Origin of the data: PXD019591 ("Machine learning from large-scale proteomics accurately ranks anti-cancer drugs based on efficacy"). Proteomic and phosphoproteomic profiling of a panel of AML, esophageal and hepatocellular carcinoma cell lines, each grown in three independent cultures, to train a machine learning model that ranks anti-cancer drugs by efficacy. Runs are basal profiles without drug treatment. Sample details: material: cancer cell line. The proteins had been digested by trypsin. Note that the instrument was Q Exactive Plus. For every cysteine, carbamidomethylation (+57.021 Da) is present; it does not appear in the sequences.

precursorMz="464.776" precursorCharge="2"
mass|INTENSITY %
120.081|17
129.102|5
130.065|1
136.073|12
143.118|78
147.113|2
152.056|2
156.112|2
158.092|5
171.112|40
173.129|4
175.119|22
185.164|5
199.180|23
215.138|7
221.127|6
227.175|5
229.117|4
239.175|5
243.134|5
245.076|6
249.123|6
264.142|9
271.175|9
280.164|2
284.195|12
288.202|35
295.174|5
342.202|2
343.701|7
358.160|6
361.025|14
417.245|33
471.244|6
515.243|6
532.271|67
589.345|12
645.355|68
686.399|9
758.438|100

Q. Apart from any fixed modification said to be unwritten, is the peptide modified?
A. None.

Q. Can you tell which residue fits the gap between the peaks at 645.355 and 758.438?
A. The gap comes to 113.083. The residue that fits is leucine or isoleucine (L/I), residue mass 113.084.

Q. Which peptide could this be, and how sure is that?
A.
#1 AVLIDELR 99%

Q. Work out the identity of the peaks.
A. {"758.438": "y6", "143.118": "a2", "645.355": "y5", "532.271": "y4", "171.112": "b2", "288.202": "y2", "417.245": "y3", "199.180": "internal-LI-CO", "175.119": "y1", "284.195": "b3", "271.175": "y2-NH3", "215.138": "internal-EL-CO", "471.244": "internal-LIDE", "245.076": "internal-DE", "515.243": "y4-NH3", "358.160": "internal-IDE", "227.175": "internal-LI", "243.134": "internal-EL", "158.092": "y1-NH3", "229.117": "internal-ID", "342.202": "internal-LID"}

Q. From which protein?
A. Serine/threonine-protein phosphatase 2A 65 kDa regulatory subunit A alpha isoform (PPP2R1A, P30153), residues 14 to 21 (other genes whose proteins hold it: 1).

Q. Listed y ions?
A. y1, y2, y3, y4, y5 and y6.

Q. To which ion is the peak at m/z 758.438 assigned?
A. It is y6 at m/z 758.438: the last 6 residues (LIDELR), charge 1+.